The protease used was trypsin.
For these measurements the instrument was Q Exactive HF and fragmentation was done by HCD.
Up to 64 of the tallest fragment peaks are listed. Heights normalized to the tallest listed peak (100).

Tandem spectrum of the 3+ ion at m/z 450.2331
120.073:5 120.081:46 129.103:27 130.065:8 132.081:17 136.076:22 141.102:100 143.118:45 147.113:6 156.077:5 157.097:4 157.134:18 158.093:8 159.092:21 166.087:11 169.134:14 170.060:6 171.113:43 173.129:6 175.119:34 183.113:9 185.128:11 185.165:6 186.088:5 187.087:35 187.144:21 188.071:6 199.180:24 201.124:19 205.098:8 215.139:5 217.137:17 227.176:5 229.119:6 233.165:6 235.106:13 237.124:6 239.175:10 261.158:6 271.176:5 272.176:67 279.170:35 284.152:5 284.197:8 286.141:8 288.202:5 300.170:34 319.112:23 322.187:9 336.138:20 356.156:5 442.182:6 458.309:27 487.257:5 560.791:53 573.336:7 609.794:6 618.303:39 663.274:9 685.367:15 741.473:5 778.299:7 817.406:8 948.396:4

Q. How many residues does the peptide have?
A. 11 residues.

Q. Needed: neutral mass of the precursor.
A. Multiplying (m/z − 1.00728) by 3 gives a neutral mass of 1347.677 Da.

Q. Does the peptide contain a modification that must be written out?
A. None to report.

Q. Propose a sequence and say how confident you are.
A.
- IDFRDEDGLLR - 0.99

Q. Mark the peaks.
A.
175.119 y_1
288.202 y_2
458.309 y_4
573.336 y_5
817.406 y_7
487.257 y_8(2+)
560.791 y_9(2+)
618.303 y_10(2+)
229.119 b_2
158.093 y_1-NH3
271.176 y_2-NH3
609.794 y_10-NH3(2+)
201.124 a_2
284.197 int. GLL
286.141 int. DGL
120.081 imm(F)

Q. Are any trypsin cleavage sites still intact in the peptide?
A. 1 left uncut: after R4.

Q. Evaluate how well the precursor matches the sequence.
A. The theoretical value, m/z 450.2334, yields a relative error of -0.6 ppm.

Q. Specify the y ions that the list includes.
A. y1, y2, y4, y5, y7, y8, y9 and y10.